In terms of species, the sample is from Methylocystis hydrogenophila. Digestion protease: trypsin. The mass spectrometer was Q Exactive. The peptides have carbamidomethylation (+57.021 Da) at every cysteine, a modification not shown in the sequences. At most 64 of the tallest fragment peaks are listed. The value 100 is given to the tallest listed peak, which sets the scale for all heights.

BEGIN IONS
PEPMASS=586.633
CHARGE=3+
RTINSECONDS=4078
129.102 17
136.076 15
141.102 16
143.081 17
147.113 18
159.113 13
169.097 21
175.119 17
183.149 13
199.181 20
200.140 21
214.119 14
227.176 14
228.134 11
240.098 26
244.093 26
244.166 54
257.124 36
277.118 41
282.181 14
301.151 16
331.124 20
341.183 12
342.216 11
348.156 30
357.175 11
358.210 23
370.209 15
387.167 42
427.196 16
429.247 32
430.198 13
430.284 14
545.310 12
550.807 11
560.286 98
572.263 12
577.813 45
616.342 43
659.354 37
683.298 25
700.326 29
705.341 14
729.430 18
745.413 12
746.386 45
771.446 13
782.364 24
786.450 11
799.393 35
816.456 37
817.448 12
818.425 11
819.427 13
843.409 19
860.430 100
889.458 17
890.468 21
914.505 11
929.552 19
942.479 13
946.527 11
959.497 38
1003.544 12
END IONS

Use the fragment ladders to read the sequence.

At charge 3+, a precursor m/z of 586.633 gives a neutral mass of 1756.877 Da.

For the y series, read from the C-terminus and start from water plus a proton (19.018):
y1 147.113: +128.095 = K
y2 244.166: +97.053 = P
y3 358.210: +114.044 = N
y4 429.247: +71.037 = A
y5 560.286: +131.039 = M
y6 659.354: +99.068 = V
y7 746.386: +87.032 = S
y8 860.430: +114.044 = N
y9 959.497: +99.067 = V
Last y ion to MH+: 798.39 = residues not identified by this step

b series, read from the N-terminus, beginning at a proton (1.007):
b2 143.081: +142.074 = possibly A + A
b3 257.124: +114.043 = N
b4 370.209: +113.085 = L/I
b6 572.263: +202.054 = a gap that may be D + S (this step gives no order)
b7 700.326: +128.063 = Q
b8 799.393: +99.067 = V

Sequence with mass gaps: <gap 142.074>NL<gap 202.054>QVVNSVMANPK. L = Leu or Ile.

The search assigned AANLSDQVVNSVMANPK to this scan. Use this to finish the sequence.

AA weighs 142.074, for the gap of 142.074.
SD weighs 202.059, for the gap of 202.054.
Total: 1756.878 Da calculated, 1756.877 Da from the precursor.

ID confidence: 99%
Matched peaks:
mz,ion
129.102,y1-H2O
143.081,b2
147.113,y1
200.140,NL-CO internal
214.119,VN internal
228.134,NL internal
240.098,b3-NH3
244.166,y2
257.124,b3
301.151,VNS internal
331.124,SDQ internal
341.183,y3-NH3
342.216,a4
358.210,y3
370.209,b4
429.247,y4
560.286,y5
572.263,b6
659.354,y6
683.298,b7-NH3
700.326,b7
746.386,y7
782.364,b8-NH3
799.393,b8
843.409,y8-NH3
860.430,y8
942.479,y9-NH3
959.497,y9
Probable co-eluting peptide: QDLSIADLAAR/2 at m/z 586.82, with y1 175.119, b2 244.093, b3 357.175, y6 616.342, y7 729.430, y8 816.456